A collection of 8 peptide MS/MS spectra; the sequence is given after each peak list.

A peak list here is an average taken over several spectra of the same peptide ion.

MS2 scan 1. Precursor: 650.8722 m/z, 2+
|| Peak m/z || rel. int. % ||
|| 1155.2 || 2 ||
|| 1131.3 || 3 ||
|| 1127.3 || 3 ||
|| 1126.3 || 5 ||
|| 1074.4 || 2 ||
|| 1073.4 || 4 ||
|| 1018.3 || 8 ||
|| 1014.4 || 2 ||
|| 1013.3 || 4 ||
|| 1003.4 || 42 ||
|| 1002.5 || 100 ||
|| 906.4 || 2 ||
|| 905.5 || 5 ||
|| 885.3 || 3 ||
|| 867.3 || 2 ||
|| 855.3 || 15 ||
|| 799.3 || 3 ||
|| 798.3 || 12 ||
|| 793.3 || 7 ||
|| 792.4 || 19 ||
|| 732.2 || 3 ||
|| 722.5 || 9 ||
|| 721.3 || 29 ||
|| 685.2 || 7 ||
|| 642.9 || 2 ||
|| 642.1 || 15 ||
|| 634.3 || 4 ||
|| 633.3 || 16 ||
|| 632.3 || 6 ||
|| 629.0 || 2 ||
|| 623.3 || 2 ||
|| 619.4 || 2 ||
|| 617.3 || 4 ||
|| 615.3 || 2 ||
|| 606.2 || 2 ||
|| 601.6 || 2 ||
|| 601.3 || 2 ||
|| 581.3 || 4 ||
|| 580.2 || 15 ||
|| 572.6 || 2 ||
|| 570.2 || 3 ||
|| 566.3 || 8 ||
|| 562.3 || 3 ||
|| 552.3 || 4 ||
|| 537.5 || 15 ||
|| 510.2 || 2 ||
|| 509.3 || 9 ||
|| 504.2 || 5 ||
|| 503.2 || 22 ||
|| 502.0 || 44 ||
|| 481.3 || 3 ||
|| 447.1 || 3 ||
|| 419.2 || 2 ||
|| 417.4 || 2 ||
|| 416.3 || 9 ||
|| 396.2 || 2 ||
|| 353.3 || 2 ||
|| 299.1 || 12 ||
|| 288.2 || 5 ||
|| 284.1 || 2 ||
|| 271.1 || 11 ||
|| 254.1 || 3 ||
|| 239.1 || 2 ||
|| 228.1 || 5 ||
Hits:
  VGAAPLAAFSQIR, 0.99
Matched intensity: 79%
Bonds covered: 8 of 12
Protein: DNA ligase (ligA, P15042)
Taxon: Escherichia coli
Order not fixed by the main ion series: V1-A3, A8-F9, I12-R13
Matched peaks:
y(9)+	1002.5
y(9)++	502.0
y(9)+ iso1	1003.4
y(6)+	721.3
y(4)+	503.2
y(7)+	792.4
b(8)-H2O+ or y(5)-NH3+	633.3
prec-H2O++	642.1
b(7)+	580.2
y(10)++	537.5
b(4)+	299.1
b(9)+	798.3
a(4)+ or y(2)-NH3+	271.1
y(3)+	416.3
b(6)+	509.3
y(7)+ iso1	793.3
y(5)-H2O+	632.3
y(4)+ iso1	504.2
b(3)+	228.1
y(2)+	288.2
y(8)+	905.5
a(7)+	552.3
b(7)+ iso1	581.3
a(6)+	481.3
b(9)+ iso1	799.3
b(7)-H2O+	562.3
b(10)+	885.3
a(8)+	623.3
b(6)+ iso1	510.2
y(8)+ iso1	906.4
b(5)+	396.2
y(3)+ iso1	417.4

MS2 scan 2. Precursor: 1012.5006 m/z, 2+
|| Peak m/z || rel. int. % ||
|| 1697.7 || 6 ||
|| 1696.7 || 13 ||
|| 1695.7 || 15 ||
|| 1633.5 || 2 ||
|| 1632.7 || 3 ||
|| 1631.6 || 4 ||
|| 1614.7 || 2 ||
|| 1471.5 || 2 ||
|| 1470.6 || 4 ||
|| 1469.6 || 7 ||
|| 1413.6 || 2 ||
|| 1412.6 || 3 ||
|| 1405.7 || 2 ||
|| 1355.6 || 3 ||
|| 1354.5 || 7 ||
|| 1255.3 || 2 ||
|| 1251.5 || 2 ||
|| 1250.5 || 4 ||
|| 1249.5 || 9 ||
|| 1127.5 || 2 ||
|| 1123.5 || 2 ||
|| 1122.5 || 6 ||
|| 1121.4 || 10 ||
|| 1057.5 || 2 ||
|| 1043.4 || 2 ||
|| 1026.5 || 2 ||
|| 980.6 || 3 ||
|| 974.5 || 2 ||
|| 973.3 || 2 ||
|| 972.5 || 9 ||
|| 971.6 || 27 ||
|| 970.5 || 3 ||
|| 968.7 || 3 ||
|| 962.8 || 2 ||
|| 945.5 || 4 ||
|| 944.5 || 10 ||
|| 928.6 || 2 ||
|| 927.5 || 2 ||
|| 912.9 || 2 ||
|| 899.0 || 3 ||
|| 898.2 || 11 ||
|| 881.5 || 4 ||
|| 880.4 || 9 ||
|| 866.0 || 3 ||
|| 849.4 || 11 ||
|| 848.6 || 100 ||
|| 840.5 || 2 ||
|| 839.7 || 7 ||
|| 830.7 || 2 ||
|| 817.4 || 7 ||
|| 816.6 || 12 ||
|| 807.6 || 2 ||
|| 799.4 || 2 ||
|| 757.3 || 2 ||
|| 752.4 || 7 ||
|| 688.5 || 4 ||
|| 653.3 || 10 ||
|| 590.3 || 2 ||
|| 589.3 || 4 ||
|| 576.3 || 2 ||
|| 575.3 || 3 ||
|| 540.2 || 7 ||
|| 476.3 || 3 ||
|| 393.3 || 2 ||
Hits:
  QTVPEGYQLQQVLM[Oxidation]MSR, 0.95
Matched intensity: 60%
Bonds covered: 11 of 16
Protein: Glucose-1-phosphatase (agp, P19926)
Taxon: Escherichia coli
Order not fixed by the main ion series: Q1-T2, P4-E5, L9-Q10, M15-R17
Matched peaks:
y(14)++	848.6
y(14)+	1695.7
y(14)+ iso1	1696.7
y(15)++	898.2
y(5)+	653.3
y(9)+	1121.4
y(7)+	880.4
y(10)+	1249.5
y(6)+	752.4
b(12)-NH3+	1354.5
y(12)+	1469.6
y(4)+	540.2
y(9)+ iso1	1122.5
y(10)+ iso1	1250.5
y(12)+ iso1	1470.6
y(7)+ iso1	881.5
b(14)+	1631.6
b(12)-NH3+ iso1	1355.6
b(14)+ iso1	1632.7
y(11)+	1412.6
y(3)+	393.3
y(11)+ iso1	1413.6
b(14)-NH3+	1614.7
b(7)-H2O+	757.3

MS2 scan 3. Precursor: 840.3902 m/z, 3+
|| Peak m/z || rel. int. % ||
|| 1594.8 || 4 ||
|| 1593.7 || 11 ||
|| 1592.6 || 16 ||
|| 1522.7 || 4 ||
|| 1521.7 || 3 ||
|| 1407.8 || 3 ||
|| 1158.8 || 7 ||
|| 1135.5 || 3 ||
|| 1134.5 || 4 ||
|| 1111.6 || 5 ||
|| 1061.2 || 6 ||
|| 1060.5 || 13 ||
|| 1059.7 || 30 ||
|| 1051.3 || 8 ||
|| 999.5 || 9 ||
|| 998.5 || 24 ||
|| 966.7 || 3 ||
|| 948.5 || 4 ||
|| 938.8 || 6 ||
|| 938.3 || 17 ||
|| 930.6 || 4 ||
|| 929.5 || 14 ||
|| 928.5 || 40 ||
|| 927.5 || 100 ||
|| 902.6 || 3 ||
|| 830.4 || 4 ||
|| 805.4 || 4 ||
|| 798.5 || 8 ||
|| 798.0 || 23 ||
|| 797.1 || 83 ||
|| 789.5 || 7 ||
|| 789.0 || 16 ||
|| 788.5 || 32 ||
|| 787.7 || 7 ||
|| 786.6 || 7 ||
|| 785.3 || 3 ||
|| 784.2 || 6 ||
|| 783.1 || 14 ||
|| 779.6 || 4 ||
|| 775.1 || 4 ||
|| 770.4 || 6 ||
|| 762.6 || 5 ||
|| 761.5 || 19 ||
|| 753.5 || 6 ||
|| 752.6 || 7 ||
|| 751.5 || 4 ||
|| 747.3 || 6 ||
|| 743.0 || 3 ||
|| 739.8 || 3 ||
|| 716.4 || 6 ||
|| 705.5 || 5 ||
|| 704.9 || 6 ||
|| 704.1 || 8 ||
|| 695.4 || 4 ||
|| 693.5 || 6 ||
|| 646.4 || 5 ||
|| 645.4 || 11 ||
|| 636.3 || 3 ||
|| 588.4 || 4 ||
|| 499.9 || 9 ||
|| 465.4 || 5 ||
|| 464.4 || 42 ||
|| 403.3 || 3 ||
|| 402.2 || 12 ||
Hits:
  VWNHTFYWNC[Carbamidomethyl]LAPNAGGEPTGK, 0.99
Matched intensity: 65%
Bonds covered: 11 of 21
Protein: Superoxide dismutase [Fe] (sodB, P0AGD3)
Taxon: Escherichia coli
Order not fixed by the main ion series: V1-Y7, G17-E18, P19-K22
Matched peaks:
y(10)+	927.5
b(12)++	797.1
y(10)++	464.4
y(10)+ iso1	928.5
b(18)++	1059.7
y(11)+	998.5
b(11)++	761.5
b(15)++	938.3
b(12)+	1592.6
y(4)+	402.2
y(7)+	645.4
b(12)+ iso1	1593.7
y(11)+ iso1	999.5
y(11)++	499.9
y(15)++	786.6
y(14)++	693.5
y(8)+	716.4
y(12)+	1111.6
y(7)+ iso1	646.4
y(9)+	830.4
b(7)+	948.5
y(6)+	588.4
b(8)+	1134.5
b(11)+	1521.7
b(14)++	902.6
b(8)+ iso1	1135.5
y(4)+ iso1	403.3
y(13)++	636.3

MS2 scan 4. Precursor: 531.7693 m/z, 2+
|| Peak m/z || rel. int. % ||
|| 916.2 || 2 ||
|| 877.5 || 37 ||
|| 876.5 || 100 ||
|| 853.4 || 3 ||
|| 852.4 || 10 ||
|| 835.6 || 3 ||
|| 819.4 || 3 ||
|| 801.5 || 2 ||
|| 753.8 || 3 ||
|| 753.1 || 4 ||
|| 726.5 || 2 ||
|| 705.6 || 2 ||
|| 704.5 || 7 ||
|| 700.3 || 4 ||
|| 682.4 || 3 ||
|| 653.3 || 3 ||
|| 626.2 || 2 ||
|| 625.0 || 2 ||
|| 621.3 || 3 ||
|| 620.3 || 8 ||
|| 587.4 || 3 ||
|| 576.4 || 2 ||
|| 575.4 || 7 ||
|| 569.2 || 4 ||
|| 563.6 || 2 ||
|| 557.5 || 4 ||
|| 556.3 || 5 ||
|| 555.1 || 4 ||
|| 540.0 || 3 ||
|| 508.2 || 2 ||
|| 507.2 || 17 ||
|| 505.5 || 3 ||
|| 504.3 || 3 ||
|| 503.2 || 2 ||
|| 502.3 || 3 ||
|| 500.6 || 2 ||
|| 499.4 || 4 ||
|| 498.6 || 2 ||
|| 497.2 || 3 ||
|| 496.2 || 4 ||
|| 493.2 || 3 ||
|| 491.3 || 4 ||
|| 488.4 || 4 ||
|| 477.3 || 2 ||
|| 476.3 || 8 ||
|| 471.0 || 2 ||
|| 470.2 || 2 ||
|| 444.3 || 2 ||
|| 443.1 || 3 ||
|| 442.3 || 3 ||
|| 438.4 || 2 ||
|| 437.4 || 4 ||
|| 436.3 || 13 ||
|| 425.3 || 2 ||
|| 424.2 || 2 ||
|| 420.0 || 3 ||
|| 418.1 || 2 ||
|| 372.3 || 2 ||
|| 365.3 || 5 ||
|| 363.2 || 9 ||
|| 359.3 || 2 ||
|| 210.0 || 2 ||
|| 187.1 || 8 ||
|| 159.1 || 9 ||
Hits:
  SVGDEVITDK, 0.99
Matched intensity: 55%
Bonds covered: 6 of 9
Protein: Thymidylate kinase (tmk, P0A720)
Taxon: Escherichia coli
Order not fixed by the main ion series: S1-V2, T8-K10
Matched peaks:
y(8)+	876.5
y(8)+ iso1	877.5
y(3)+	363.2
a(2)+	159.1
b(2)+	187.1
y(4)+	476.3
y(5)+	575.4
y(6)+	704.5
b(6)-H2O+	569.2
b(7)+	700.3
y(7)+	819.4
b(6)+	587.4
b(7)-H2O+	682.4
b(5)-H2O+	470.2
y(6)+ iso1	705.6
y(4)+ iso1	477.3
y(5)+ iso1	576.4

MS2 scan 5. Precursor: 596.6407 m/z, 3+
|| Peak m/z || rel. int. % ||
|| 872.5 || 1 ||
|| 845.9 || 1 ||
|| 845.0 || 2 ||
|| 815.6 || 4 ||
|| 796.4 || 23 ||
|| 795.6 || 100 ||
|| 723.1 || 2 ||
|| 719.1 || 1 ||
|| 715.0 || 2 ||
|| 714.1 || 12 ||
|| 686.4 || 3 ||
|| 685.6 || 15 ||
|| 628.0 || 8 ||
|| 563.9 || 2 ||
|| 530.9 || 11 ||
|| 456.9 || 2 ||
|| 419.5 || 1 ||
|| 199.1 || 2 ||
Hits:
  VVYGDPQLTAHFDAVR, 0.90
Matched intensity: 80%
Bonds covered: 6 of 15
Protein: Bifunctional glutamine synthetase adenylyltransferase/adenylyl-removing enzyme (glnE, P30870)
Taxon: Escherichia coli
Order not fixed by the main ion series: P6-L8, A10-R16
Matched peaks:
y(14)++	795.6
y(12)++	685.6
y(13)++	714.1
y(14)+++	530.9
y(11)++	628.0
y(7)+	815.6
b(2)+	199.1
b(8)+	872.5

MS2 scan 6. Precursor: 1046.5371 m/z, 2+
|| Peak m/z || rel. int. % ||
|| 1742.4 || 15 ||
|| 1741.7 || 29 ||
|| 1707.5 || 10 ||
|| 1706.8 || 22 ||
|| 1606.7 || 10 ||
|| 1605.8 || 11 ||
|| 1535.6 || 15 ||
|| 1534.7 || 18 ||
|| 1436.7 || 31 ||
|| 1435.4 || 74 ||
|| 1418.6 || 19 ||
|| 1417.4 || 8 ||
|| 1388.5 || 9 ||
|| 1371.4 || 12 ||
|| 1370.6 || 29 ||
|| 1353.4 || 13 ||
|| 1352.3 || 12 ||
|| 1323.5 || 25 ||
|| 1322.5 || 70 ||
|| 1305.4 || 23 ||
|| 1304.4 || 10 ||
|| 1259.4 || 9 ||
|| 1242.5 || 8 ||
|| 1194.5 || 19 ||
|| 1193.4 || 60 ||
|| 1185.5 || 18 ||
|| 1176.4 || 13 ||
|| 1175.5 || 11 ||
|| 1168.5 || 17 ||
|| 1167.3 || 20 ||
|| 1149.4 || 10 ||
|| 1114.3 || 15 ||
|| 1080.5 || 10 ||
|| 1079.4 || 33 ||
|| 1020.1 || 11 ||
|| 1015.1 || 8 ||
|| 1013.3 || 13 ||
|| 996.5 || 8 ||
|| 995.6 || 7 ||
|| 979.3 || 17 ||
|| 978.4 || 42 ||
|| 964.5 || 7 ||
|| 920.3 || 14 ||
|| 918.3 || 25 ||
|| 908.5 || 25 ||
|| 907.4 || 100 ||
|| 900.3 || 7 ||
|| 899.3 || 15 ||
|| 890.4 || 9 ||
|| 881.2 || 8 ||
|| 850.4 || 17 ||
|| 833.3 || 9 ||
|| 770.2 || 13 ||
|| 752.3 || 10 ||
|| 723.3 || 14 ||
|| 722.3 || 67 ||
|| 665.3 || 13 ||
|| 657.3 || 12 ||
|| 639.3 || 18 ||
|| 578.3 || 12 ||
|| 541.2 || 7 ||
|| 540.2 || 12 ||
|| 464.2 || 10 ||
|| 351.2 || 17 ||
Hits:
  TQGVTAVIENTAGQGSNLGFK, 0.99
Matched intensity: 76%
Bonds covered: 15 of 20
Protein: Endonuclease 4 (nfo, P0A6C1)
Taxon: Escherichia coli
Order not fixed by the main ion series: T1-V4, G19-K21
Matched peaks:
y(9)+	907.4
y(14)+	1435.4
y(13)+	1322.5
y(7)+	722.3
y(12)+	1193.4
y(10)+	978.4
y(11)+	1079.4
b(14)+	1370.6
b(18)+	1741.7
y(9)+ iso1	908.5
y(13)+ iso1	1323.5
y(17)+	1706.8
y(14)-NH3+	1418.6
y(12)+ iso1	1194.5
b(12)+	1185.5
b(7)-H2O+	639.3
y(15)+	1534.7
y(3)+	351.2
y(8)+	850.4
y(10)+ iso1	979.3
b(9)+	899.3
y(15)+ iso1	1535.6
y(7)+ iso1	723.3
y(6)+	665.3
b(10)+	1013.3
b(14)+ iso1	1371.4
b(6)-H2O+	540.2
y(5)+	578.3
b(7)+	657.3
y(16)+	1605.8
y(12)-H2O+	1175.5
y(4)+	464.2
y(16)+ iso1	1606.7
y(11)+ iso1	1080.5
b(8)-H2O+	752.3
y(9)-NH3+	890.4
y(8)-NH3+	833.3
b(13)+	1242.5
b(10)-NH3+	996.5
b(9)-H2O+	881.2
b(10)-H2O+	995.6
b(9)+ iso1	900.3

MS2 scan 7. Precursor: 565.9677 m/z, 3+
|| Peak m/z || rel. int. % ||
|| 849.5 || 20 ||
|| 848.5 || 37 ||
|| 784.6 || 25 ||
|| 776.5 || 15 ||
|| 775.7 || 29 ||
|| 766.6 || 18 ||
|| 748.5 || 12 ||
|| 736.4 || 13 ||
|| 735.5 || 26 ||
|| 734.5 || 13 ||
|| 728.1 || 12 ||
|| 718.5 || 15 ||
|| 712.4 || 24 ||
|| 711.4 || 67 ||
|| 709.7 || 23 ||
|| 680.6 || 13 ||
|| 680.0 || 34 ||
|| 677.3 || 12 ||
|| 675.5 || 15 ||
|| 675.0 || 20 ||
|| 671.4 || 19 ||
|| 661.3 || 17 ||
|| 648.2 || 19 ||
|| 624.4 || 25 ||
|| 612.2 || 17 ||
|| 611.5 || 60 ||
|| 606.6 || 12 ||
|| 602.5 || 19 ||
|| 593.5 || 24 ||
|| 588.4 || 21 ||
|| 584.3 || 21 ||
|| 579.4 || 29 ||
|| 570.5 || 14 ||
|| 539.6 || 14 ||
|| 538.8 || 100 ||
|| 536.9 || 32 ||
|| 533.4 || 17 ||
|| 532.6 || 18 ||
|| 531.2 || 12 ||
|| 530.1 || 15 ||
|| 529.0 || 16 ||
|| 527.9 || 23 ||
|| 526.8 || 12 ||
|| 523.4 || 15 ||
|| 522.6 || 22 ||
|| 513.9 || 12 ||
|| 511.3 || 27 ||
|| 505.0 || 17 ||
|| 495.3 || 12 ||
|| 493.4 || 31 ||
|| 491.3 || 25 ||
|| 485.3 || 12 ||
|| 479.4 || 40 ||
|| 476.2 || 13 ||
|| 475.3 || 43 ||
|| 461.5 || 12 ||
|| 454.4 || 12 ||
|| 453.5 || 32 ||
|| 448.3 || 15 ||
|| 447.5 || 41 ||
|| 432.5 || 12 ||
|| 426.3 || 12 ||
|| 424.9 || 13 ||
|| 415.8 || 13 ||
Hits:
  Q[Gln->pyro-Glu]LLHLM[Oxidation]IHSLYSNK, 0.99
Matched intensity: 39%
Bonds covered: 9 of 13
Protein: Chaperone protein HtpG (htpG, P0A6Z3)
Taxon: Escherichia coli
Order not fixed by the main ion series: Q1-L3, I7-H8, N13-K14
Matched peaks:
y(6)+	711.4
y(10)++	611.5
b(4)+	475.3
b(12)+++	479.4
y(7)+ or b(7)+	848.5
y(11)++	680.0
b(9)++	536.9
b(8)++	493.4
y(4)+	511.3
b(6)+	735.5
y(5)+	624.4
b(10)++	593.5
y(6)+ iso1	712.4
b(5)+	588.4
b(11)++	675.0
b(12)++ or b(6)-NH3+	718.5
y(7)++ or b(7)++	424.9
b(4)+ iso1	476.2

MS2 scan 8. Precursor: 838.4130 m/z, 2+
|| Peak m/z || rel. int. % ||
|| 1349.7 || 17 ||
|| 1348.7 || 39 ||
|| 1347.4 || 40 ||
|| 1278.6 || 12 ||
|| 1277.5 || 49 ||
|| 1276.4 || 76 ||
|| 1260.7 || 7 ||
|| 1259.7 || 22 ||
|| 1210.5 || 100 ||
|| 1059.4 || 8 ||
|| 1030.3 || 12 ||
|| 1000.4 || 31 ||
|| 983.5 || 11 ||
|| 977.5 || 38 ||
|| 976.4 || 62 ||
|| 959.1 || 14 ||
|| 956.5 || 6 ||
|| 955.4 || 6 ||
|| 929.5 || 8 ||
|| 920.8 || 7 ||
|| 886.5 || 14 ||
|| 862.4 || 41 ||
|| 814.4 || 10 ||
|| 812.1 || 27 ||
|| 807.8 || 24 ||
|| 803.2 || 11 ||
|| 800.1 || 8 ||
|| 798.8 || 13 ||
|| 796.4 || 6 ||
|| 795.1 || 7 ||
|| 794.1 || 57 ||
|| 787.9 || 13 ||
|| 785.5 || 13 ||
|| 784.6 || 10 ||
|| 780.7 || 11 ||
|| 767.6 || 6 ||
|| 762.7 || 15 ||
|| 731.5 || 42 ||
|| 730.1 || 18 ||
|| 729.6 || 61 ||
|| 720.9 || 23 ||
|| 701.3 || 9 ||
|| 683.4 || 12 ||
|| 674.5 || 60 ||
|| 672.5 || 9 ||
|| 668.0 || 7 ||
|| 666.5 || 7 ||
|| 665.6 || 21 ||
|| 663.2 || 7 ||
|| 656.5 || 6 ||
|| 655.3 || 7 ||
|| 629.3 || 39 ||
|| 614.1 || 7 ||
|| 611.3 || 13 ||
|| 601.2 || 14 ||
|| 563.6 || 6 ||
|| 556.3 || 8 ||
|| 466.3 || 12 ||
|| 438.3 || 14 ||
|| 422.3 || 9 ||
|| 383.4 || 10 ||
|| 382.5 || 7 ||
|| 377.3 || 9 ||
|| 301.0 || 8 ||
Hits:
  VTQHYANADYLPQR, 0.99
Matched intensity: 46%
Bonds covered: 7 of 13
Protein: Alpha-ketoglutarate-dependent taurine dioxygenase (tauD, P37610)
Taxon: Escherichia coli
Order not fixed by the main ion series: V1-Q3, A8-D9, Y10-L11, P12-R14
Matched peaks:
y(10)+	1210.5
b(11)+	1276.4
y(8)+	976.4
y(11)++	674.5
b(11)+ iso1	1277.5
y(7)+	862.4
y(11)+	1347.4
b(5)+	629.3
y(8)+ iso1	977.5
b(9)+	1000.4
a(5)+	601.2
b(5)-H2O+	611.3
b(4)+	466.3
b(7)+	814.4
a(3)+	301.0
b(7)-H2O+	796.4

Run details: Origin (species): Escherichia coli. The fragments were produced by CID. Expect fragment mass errors of up to 0.5 m/z.